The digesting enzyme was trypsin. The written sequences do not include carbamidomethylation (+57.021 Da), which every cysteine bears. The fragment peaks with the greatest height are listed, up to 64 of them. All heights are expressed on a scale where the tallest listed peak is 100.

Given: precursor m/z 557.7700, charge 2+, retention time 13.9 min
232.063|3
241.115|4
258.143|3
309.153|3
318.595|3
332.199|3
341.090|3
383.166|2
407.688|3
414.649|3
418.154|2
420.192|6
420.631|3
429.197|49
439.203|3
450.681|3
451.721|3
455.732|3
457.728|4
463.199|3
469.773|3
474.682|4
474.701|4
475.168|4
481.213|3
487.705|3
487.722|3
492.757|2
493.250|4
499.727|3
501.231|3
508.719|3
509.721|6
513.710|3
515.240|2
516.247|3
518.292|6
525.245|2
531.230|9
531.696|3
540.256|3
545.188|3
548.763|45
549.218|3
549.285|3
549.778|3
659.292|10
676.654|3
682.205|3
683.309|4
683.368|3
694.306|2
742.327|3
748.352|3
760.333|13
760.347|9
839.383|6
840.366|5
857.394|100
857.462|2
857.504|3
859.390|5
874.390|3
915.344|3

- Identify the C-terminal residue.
  Arginine, written R.

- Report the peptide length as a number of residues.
  Residues: 8.

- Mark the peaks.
  y_2 +Y[Phospho]R 418.154 | y_3 +I 531.230 | y_4 +Q 659.292 | y_5 +T 760.333 | y_6 +P 857.394 | y_6++ 429.197 | y_7++ +K 493.250 | b_2 +EK 258.143 | y_5-H2O 742.327 | y_6-H2O 839.383 | y_6-NH3 840.366 | y_6-H2O++ 420.192 | b_2-NH3 241.115 | p-H2O++ 548.763

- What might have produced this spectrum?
  EKPTQIY[Phospho]R
Conf.: 0.99
Alternatives: -

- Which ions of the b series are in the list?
  b2.

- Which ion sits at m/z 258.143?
  The signal at m/z 258.143 is annotated b_2: the first 2 residues (EK), charge 1+.

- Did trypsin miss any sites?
  Missed sites: 0.

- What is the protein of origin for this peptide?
  Polycomb protein SUZ12 (SUZ12, Q15022), residues 91 to 98.